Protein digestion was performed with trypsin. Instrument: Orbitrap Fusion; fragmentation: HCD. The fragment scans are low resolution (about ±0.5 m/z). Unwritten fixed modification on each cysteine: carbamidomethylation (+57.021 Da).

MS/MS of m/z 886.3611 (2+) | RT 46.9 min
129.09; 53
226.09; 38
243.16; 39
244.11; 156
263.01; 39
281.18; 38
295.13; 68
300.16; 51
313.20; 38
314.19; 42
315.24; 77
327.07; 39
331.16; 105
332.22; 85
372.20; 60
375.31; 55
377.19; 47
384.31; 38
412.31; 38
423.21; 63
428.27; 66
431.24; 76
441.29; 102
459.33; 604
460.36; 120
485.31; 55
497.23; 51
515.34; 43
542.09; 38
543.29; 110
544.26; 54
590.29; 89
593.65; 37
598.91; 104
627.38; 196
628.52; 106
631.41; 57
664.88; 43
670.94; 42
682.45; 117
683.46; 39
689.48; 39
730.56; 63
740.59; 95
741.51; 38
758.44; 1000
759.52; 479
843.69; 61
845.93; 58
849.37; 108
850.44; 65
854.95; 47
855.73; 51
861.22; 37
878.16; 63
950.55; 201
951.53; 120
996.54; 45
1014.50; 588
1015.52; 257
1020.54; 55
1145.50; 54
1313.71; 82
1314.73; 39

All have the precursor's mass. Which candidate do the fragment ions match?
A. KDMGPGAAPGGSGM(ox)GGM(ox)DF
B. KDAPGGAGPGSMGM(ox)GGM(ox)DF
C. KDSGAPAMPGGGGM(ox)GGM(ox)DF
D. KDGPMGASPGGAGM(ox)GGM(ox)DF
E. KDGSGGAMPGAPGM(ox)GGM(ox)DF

Answer: C (KDSGAPAMPGGGGM(ox)GGM(ox)DF). The matched b and y ions number 8 for A, 8 for B, 14 for C, 6 for D and 7 for E.

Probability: 0.99
Peaks accounted for:
b8+ 758.44
b5+ 459.33
y11+ 1014.50
b8+ isotope 759.52
y11+ isotope 1015.52
b7+ 627.38
b2+ 244.11
b5+ isotope 460.36
b7+ isotope 628.52
b3+ 331.16
b5-H2O+ 441.29
y14+ 1313.71
a5+ 431.24
y3+ 428.27
a8+ 730.56
y4+ 485.31
y12+ 1145.50
y11-H2O+ 996.54
b3-NH3+ 314.19
y14+ isotope 1314.73
b3-H2O+ 313.20
y2+ 281.18